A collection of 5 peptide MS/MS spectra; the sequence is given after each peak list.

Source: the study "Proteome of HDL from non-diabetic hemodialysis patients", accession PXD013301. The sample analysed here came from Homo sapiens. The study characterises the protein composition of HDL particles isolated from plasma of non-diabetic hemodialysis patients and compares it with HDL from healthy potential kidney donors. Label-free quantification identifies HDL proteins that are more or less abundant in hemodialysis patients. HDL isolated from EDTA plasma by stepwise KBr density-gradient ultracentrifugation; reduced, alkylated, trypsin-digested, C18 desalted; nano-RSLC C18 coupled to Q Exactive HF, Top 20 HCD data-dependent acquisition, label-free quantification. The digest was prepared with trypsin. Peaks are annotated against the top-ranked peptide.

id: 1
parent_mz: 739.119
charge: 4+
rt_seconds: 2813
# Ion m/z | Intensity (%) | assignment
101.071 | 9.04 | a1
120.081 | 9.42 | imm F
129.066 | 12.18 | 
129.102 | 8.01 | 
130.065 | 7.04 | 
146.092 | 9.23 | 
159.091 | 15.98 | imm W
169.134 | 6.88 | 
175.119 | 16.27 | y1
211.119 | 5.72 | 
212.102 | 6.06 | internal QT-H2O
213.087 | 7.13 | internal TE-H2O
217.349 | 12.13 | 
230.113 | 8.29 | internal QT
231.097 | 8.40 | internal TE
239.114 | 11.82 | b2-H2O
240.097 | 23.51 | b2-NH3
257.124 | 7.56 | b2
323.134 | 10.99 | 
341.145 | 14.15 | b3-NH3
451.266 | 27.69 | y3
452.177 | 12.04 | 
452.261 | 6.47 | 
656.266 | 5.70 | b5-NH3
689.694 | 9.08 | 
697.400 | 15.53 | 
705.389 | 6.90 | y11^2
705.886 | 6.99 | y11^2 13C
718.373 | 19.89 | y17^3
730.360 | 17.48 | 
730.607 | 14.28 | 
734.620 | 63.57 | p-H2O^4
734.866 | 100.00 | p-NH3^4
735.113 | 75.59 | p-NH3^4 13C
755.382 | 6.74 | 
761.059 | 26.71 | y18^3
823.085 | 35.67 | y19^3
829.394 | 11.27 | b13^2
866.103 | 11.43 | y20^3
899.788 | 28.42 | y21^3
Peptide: QQTEWQSGQRWELALGRFWDYLR
Chance of being right: 90%
Elemental formula: C135H193N39O37
From protein: Apolipoprotein E (APOE, P02649)
Observed mass: 2952.447 Da
Order not fixed by the main ion series: S7-E12, A14-D20, Y21-L22

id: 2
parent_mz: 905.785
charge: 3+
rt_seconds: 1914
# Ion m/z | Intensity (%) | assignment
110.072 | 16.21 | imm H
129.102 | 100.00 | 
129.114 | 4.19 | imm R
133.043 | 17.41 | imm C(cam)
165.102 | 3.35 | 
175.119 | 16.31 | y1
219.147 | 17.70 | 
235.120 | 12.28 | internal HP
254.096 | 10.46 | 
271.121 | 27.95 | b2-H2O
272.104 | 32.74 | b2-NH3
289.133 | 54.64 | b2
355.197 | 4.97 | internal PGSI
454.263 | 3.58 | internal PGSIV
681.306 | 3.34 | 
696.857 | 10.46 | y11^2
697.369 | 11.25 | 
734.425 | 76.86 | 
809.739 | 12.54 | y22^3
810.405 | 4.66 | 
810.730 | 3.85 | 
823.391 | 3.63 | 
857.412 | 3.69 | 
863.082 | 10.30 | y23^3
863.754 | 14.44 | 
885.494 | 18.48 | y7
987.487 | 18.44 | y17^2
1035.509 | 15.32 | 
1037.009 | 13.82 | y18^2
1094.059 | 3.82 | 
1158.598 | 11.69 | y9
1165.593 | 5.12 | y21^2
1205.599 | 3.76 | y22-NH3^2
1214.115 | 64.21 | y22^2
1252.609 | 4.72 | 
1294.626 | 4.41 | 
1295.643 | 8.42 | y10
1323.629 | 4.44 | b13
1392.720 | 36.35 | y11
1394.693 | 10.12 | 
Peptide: KC[Carbamidomethyl]PGSIVGGC[Carbamidomethyl]VAHPHSWPWQVSLR
Chance of being right: 90%
Elemental formula: C121H183N37O31S2
From protein: Apolipoprotein(a) (LPA, P08519)
Observed mass: 2714.333 Da
Order not fixed by the main ion series: G4-I6, G8-H13, S16-W17, P18-L23

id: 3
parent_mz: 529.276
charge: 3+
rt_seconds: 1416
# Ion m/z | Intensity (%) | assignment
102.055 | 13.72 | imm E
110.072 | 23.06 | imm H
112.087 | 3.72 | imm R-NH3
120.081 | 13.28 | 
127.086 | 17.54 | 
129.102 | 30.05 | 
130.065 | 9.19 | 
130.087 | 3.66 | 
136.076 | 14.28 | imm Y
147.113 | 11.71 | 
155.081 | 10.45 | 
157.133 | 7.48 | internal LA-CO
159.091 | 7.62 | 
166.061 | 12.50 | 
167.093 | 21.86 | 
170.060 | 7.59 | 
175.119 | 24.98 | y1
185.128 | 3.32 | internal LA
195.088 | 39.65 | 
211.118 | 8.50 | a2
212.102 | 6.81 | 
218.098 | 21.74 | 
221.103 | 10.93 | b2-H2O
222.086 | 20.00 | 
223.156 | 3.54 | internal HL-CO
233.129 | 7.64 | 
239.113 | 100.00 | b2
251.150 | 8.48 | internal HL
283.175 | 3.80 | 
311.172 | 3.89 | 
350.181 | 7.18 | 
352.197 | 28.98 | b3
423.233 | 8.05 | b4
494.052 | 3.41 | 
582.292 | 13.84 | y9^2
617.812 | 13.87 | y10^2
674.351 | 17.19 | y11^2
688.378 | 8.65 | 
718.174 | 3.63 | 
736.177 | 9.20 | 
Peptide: THLAPYSDELRQR
Chance of being right: 90%
Elemental formula: C68H108N22O22
From protein: Apolipoprotein A-I (APOA1, P02647)
Observed mass: 1584.806 Da
Order not fixed by the main ion series: T1-H2, P5-Q12

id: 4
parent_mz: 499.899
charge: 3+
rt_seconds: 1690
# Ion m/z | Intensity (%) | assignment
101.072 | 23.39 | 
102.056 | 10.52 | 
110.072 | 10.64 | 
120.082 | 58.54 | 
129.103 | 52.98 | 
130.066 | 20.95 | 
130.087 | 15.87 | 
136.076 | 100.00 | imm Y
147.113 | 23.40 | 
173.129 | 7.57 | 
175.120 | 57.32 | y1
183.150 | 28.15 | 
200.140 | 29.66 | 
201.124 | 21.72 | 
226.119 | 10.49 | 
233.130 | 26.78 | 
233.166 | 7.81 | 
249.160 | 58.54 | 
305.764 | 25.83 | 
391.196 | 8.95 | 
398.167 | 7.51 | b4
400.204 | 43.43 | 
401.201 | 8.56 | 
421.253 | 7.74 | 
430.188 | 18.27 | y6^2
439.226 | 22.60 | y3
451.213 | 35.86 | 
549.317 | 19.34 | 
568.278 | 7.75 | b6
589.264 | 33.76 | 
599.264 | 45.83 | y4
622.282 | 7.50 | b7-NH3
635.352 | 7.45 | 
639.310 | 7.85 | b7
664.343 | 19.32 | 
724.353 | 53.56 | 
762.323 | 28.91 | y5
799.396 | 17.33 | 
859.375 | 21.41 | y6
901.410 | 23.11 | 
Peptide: NPDAVAAPYC[Carbamidomethyl]YTR
Chance of being right: 99%
Elemental formula: C65H96N18O21S
From protein: Apolipoprotein(a) (LPA, P08519)
Observed mass: 1496.675 Da
Order not fixed by the main ion series: N1-A4, V5-A6, Y11-T12

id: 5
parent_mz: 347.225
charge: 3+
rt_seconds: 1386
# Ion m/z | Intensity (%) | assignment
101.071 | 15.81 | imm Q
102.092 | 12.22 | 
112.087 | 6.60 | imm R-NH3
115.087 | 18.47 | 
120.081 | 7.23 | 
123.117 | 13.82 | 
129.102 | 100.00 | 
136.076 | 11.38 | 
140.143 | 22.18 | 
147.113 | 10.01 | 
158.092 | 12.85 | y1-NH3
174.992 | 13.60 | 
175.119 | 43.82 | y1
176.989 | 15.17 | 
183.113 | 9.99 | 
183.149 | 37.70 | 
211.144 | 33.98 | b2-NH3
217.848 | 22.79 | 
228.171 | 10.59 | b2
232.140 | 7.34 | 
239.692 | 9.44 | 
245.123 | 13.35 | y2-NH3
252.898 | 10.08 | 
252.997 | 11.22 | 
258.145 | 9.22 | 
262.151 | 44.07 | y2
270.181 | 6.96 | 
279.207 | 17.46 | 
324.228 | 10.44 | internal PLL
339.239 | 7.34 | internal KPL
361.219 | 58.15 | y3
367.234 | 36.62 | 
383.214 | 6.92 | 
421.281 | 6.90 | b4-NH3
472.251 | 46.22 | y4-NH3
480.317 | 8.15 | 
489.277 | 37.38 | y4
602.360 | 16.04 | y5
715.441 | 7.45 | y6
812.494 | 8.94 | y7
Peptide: VKPLLQVSR
Chance of being right: 98%
Elemental formula: C47H86N14O12
From protein: Myosin-9 (MYH9, P35579)
Observed mass: 1038.653 Da
Order not fixed by the main ion series: V1-K2